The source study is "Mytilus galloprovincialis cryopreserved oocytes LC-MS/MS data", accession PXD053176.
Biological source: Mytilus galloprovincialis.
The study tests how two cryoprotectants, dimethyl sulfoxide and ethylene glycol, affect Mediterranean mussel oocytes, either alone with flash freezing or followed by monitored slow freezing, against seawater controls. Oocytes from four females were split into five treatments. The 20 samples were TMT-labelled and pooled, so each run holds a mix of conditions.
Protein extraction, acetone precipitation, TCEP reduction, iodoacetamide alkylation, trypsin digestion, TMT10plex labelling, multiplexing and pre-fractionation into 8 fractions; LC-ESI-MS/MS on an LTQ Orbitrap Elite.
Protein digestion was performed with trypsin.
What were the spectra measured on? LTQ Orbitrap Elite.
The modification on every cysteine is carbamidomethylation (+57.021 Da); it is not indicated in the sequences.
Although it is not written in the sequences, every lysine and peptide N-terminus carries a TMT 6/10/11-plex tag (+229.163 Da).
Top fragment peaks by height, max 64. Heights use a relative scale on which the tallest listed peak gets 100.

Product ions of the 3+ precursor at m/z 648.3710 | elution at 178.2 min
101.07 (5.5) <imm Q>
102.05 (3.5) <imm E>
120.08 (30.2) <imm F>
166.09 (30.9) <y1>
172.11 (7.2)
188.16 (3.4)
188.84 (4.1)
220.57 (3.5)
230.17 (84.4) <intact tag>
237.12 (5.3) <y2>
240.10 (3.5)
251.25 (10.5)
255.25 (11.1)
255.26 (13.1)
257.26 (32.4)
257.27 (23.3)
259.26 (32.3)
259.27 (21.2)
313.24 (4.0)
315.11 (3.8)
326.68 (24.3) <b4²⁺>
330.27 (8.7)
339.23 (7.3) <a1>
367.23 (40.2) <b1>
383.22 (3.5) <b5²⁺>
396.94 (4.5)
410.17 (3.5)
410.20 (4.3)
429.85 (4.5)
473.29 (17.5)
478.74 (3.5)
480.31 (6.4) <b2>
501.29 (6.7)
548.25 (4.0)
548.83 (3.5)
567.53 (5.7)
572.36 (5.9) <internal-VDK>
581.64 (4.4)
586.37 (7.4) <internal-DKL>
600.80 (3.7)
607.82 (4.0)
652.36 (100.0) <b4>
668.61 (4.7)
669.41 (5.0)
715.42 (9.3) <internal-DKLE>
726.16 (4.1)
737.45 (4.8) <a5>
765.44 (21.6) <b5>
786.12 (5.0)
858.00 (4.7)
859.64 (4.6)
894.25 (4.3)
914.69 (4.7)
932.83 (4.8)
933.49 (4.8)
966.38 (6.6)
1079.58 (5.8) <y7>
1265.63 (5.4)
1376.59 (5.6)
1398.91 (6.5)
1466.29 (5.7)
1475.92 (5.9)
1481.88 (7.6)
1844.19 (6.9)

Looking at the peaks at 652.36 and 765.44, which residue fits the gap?
Peak-to-peak difference 113.08; matches leucine or isoleucine (L/I), residue mass 113.08.

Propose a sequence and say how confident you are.
HLGDLVDKLEQAF
Reliability: secure

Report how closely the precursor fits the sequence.
The expected m/z is 648.3716, making the error -0.9 ppm.

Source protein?
VWFD domain-containing protein (MGAL_10B075027, A0A8B6DL53), residues 1340 to 1352.

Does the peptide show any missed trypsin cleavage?
Missed after K8; count 1.

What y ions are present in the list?
y1, y2 and y7.